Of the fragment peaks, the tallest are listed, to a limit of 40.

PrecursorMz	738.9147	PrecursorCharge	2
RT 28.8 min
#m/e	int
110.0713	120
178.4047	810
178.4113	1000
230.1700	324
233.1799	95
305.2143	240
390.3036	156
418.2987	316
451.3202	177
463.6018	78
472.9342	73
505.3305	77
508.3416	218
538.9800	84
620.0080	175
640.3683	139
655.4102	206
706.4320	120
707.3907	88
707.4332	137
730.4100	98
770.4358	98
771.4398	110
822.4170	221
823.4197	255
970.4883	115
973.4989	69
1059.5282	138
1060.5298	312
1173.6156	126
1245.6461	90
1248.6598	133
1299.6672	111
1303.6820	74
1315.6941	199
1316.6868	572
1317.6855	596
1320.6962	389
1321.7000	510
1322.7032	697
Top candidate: [TMTpro]-ISSDDFGK[TMTpro]
Match probability: 99%
Modifications: a TMTpro tag on the N-terminus and a TMTpro tag on K8; Formula: C53[13C]14H107N11[15N]4O21; Theoretical neutral mass: 1475.8117 Da; Mass error: +2.1 ppm; Bonds covered: 6 of 7; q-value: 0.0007; From protein: AP-4 complex subunit epsilon-1 (AP4E1, Q9UPM8); Neutral mass: 1475.815 Da; Order not fixed by the main ion series: S3-D4
Matched peaks:
y1	451.3202
y2	508.3416
y3	655.4102
y4	770.4358
y7	1059.5282
b1	418.2987
b2	505.3305
b4	707.3907
b5	822.4170
a1	390.3036
whole tag	305.2143

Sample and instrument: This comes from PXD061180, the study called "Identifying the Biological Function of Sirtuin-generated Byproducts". The biological source of the sample is Homo sapiens. The sample: strain: HCT116; material: cell lysate; extract: soluble fraction after 48-58 °C heat gradient; multiplexed treatments: water control, O-acetyl-ADP-ribose, ADP-ribose, nicotinamide, NAD, AMP (1 mM each). The peptides result from digestion with trypsin. The instrument in this experiment was Orbitrap Fusion Lumos; ions were fragmented by HCD.